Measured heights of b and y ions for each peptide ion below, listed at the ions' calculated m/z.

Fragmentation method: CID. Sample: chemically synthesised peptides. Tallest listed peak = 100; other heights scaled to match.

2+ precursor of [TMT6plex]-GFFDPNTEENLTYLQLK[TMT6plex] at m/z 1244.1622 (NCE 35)
376.276 = 3 (y1),
434.260 = 5 (b2),
489.360 = 5 (y2),
581.328 = 6 (b3),
617.418 = 7 (y3),
696.355 = 100 (b4),
730.502 = 8 (y4),
893.566 = 8 (y5),
907.451 = 3 (b6),
994.613 = 10 (y6),
1008.499 = 2 (b7),
1107.698 = 3 (y7),
1137.541 = 6 (b8),
1221.740 = 9 (y8),
1266.584 = 5 (b9),
1350.783 = 7 (y9),
1380.627 = 4 (b10),
1479.826 = 4 (y10),
1493.711 = 6 (b11),
1580.873 = 2 (y11),
1594.759 = 4 (b12),
1694.916 = 1 (y12),
1757.822 = 3 (b13),
1791.969 = 83 (y13),
1870.906 = 5 (b14),
1906.996 = 4 (y14),
1998.965 = 3 (b15)

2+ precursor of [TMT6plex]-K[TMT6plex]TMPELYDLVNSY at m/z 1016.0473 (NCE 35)
579.852 = 7 (b6^2),
587.428 = 6 (b1),
661.383 = 7 (b7^2),
688.476 = 4 (b2),
710.336 = 3 (y6),
718.897 = 100 (b8^2),
775.439 = 73 (b9^2),
819.516 = 14 (b3),
824.973 = 64 (b10^2),
873.399 = 5 (y7),
881.994 = 28 (b11^2),
916.569 = 16 (b4),
925.510 = 23 (b12^2),
986.483 = 2 (y8),
1045.612 = 7 (b5),
1158.696 = 7 (b6),
1212.578 = 3 (y10),
1321.759 = 9 (b7),
1436.786 = 9 (b8),
1549.870 = 6 (b9),
1648.938 = 6 (b10)

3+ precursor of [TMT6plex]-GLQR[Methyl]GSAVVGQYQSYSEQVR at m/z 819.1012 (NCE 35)
274.187 = 1 (y2),
287.192 = 2 (b1),
349.729 = 4 (b4^2),
378.240 = 1 (b5^2),
391.196 = 1 (y6^2),
400.276 = 4 (b2),
402.246 = 11 (y3),
421.756 = 4 (b6^2),
434.712 = 3 (y7^2),
457.274 = 11 (b7^2),
498.741 = 13 (y8^2),
506.809 = 34 (b8^2),
528.334 = 10 (b3),
531.289 = 6 (y4),
556.343 = 31 (b9^2),
580.273 = 1 (y9^2),
584.854 = 16 (b10^2),
618.321 = 27 (y5),
644.302 = 1 (y10^2),
648.883 = 100 (b11^2),
698.451 = 1 (b4),
722.347 = 4 (y12^2),
730.415 = 46 (b12^2),
755.473 = 6 (b5),
771.881 = 2 (y13^2),
781.384 = 33 (y6),
794.444 = 70 (b13^2),
807.400 = 15 (y14^2),
837.960 = 26 (b14^2),
842.505 = 2 (b6),
850.916 = 6 (y15^2),
868.416 = 73 (y7),
913.542 = 7 (b7),
919.492 = 16 (b15^2),
963.008 = 13 (b16^2),
964.485 = 2 (y17^2),
996.474 = 50 (y8),
1012.610 = 19 (b8),
1027.529 = 30 (b17^2),
1028.514 = 4 (y18^2),
1085.056 = 5 (y19^2),
1091.558 = 28 (b18^2),
1111.678 = 18 (b9),
1141.092 = 22 (b19^2),
1159.538 = 39 (y9),
1168.700 = 10 (b10),
1287.596 = 7 (y10),
1296.759 = 11 (b11),
1344.618 = 36 (y11),
1443.686 = 13 (y12),
1459.822 = 5 (b12),
1542.755 = 3 (y13),
1587.880 = 1 (b13),
1757.845 = 3 (y16)

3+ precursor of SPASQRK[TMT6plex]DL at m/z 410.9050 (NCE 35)
185.092 = 11 (b2),
256.129 = 5 (b3),
314.164 = 1 (b6^2),
343.161 = 3 (b4),
380.748 = 4 (y4^2),
444.777 = 7 (y5^2),
488.293 = 40 (y6^2),
492.793 = 4 (b7^2),
523.811 = 100 (y7^2),
550.307 = 4 (b8^2),
572.338 = 10 (y8^2),
604.387 = 7 (y3)

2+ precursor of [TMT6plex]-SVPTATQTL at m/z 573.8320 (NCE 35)
233.150 = 38 (y2),
317.202 = 8 (b1),
361.208 = 21 (y3),
416.271 = 67 (b2),
462.256 = 29 (y4),
513.323 = 12 (b3),
533.293 = 8 (y5),
614.371 = 12 (b4),
634.341 = 4 (y6),
685.408 = 38 (b5),
731.393 = 54 (y7),
786.456 = 38 (b6),
914.514 = 100 (b7)

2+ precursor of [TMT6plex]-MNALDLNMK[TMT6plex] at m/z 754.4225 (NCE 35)
361.211 = 10 (b1),
367.725 = 1 (y4^2),
376.276 = 100 (y1),
475.254 = 16 (b2),
481.781 = 1 (y6^2),
507.316 = 34 (y2),
517.299 = 13 (y7^2),
546.291 = 38 (b3),
621.359 = 18 (y3),
659.375 = 28 (b4),
734.443 = 84 (y4),
774.402 = 92 (b5),
849.470 = 29 (y5),
887.486 = 13 (b6),
962.554 = 20 (y6),
1001.529 = 37 (b7),
1033.591 = 15 (y7),
1132.569 = 39 (b8),
1147.634 = 27 (y8)

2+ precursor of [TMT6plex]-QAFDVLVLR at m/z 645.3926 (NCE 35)
288.203 = 2 (y2),
358.229 = 15 (b1),
387.271 = 2 (y3),
429.266 = 8 (b2),
500.355 = 3 (y4),
576.334 = 5 (b3),
599.424 = 100 (y5),
691.361 = 91 (b4),
714.451 = 5 (y6),
790.430 = 17 (b5),
861.519 = 10 (y7),
903.514 = 22 (b6),
932.556 = 23 (y8),
1002.582 = 19 (b7),
1115.666 = 11 (b8)

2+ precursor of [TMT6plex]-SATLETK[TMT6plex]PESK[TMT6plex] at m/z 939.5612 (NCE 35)
317.202 = 4 (b1),
376.276 = 10 (y1),
388.239 = 10 (b2),
463.308 = 23 (y2),
489.287 = 18 (b3),
523.834 = 1 (y5^2),
574.358 = 18 (y6^2),
592.350 = 2 (y3),
595.363 = 9 (b7^2),
602.371 = 23 (b4),
638.879 = 8 (y7^2),
643.890 = 4 (b8^2),
689.403 = 100 (y4),
695.421 = 9 (y8^2),
708.411 = 11 (b9^2),
731.414 = 33 (b5),
745.945 = 7 (y9^2),
751.927 = 14 (b10^2),
781.464 = 16 (y10^2),
832.461 = 18 (b6),
1046.661 = 20 (y5),
1147.709 = 30 (y6),
1189.719 = 59 (b7),
1276.751 = 27 (y7),
1389.835 = 9 (y8),
1415.815 = 9 (b9),
1490.883 = 9 (y9),
1502.847 = 8 (b10),
1561.920 = 6 (y10)

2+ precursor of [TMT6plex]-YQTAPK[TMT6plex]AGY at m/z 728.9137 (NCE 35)
393.234 = 27 (b1),
521.292 = 32 (b2),
574.347 = 42 (b6^2),
609.866 = 45 (b7^2),
622.340 = 33 (b3),
638.377 = 34 (b8^2),
667.398 = 5 (y4),
693.377 = 55 (b4),
764.450 = 100 (y5),
790.430 = 1 (b5),
835.488 = 37 (y6),
936.535 = 40 (y7),
1064.594 = 37 (y8)

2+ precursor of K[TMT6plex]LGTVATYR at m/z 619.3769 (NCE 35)
175.119 = 12 (y1),
338.182 = 25 (y2),
450.789 = 12 (b7^2),
471.349 = 50 (b2),
510.267 = 38 (y4),
528.371 = 25 (b3),
532.321 = 25 (b8^2),
609.336 = 25 (y5),
629.418 = 38 (b4),
710.383 = 25 (y6),
728.487 = 75 (b5),
767.405 = 62 (y7),
799.524 = 100 (b6),
880.489 = 25 (y8),
900.572 = 62 (b7),
1063.635 = 100 (b8)

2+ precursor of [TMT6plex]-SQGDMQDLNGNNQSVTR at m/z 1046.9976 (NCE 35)
317.202 = 4 (b1),
375.235 = 1 (y3),
445.261 = 7 (b2),
462.267 = 3 (y4),
502.282 = 4 (b3),
590.326 = 3 (y5),
617.309 = 73 (b4),
704.369 = 8 (y6),
748.350 = 9 (b5),
818.411 = 5 (y7),
875.433 = 23 (y8),
876.408 = 23 (b6),
989.476 = 17 (y9),
991.435 = 100 (b7),
1102.560 = 88 (y10),
1104.519 = 18 (b8),
1217.587 = 14 (y11),
1218.562 = 17 (b9),
1275.584 = 4 (b10),
1345.646 = 9 (y12),
1389.627 = 7 (b11),
1476.686 = 53 (y13),
1503.670 = 4 (b12),
1591.713 = 2 (y14),
1631.728 = 4 (b13),
1648.734 = 5 (y15),
1718.760 = 1 (b14),
1776.793 = 2 (y16),
1817.829 = 2 (b15),
1918.876 = 3 (b16)